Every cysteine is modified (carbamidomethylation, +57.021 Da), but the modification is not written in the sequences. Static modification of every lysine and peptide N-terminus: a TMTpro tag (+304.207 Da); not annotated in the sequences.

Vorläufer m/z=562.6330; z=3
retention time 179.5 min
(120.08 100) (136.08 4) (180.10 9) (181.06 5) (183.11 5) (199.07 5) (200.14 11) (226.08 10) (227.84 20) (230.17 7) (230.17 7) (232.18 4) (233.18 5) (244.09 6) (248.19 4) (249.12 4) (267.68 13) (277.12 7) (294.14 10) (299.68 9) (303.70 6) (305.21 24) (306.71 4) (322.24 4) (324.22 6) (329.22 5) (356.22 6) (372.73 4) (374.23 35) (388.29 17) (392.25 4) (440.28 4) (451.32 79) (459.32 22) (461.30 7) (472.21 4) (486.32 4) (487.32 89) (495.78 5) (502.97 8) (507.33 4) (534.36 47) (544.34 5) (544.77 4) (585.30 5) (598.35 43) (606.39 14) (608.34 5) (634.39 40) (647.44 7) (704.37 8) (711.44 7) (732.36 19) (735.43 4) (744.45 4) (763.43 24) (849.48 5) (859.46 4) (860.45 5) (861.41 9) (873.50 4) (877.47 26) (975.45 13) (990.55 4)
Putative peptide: S[Phospho]IFENLM[Oxidation]K
Match confidence: 99%
Mods: phosphorylation on S1 and oxidation on M7; Chemical formula: C60[13C]14H123N12[15N]4O23PS; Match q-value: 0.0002; Species: Homo sapiens
Fragment ions:
  120.08 imm(F)
  487.32 b2-H3PO4
  451.32 y1
  534.36 y2-CH4SO
  598.35 y2
  634.39 b3-H3PO4
  877.47 b5-H3PO4
  305.21 whole tag
  763.43 b4-H3PO4
  732.36 b3
  267.68 y2-CH4SO^2
  975.45 b5
  226.08 internal EN-H2O
  861.41 b4
  299.68 y2^2
  704.37 a3
  277.12 internal FE
  711.44 y3
  647.44 y3-CH4SO
  324.22 y3-CH4SO^2
  356.22 y3^2
  244.09 internal EN
  585.30 b2
  472.21 b1
  249.12 internal FE-CO
  990.55 b6-H3PO4

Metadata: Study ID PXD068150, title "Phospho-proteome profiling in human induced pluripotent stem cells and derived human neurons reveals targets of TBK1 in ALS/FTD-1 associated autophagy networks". Taxon: Homo sapiens. Proteins were proteolysed with trypsin. Tandem mass spectra were obtained by HCD.